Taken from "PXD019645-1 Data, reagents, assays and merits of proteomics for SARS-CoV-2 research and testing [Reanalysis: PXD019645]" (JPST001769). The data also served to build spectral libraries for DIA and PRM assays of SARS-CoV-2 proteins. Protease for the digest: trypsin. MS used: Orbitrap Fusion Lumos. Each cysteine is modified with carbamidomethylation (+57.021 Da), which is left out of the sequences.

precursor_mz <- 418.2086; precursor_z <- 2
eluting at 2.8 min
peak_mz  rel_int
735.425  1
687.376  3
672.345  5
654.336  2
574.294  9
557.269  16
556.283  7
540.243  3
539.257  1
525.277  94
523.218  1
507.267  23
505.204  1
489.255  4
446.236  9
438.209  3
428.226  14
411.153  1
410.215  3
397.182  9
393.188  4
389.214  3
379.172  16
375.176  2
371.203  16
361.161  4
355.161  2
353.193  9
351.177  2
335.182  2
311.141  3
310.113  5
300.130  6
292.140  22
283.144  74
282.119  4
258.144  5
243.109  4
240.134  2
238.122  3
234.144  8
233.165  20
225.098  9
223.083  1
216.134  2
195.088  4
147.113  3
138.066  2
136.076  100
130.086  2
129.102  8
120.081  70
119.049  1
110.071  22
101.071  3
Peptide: YFPGHSK [high]
PTMs: none
Calculated monoisotopic mass: 834.4024 Da
Error: +0.2 ppm
Matched intensity: 79%
Peak assignments:
mz,ion
110.071,immonium H
120.081,immonium F
129.102,y1-18
130.086,y1-17
136.076,immonium Y
147.113,y1
195.088,internal GH
216.134,y2-18
225.098,internal HS
234.144,y2
282.119,internal GHS
283.144,a2
292.140,internal PGH
311.141,b2
353.193,y3-18
371.203,y3
379.172,internal PGHS
410.215,y4-18
428.226,y4
507.267,y5-18
525.277,y5
654.336,y6-18
672.345,y6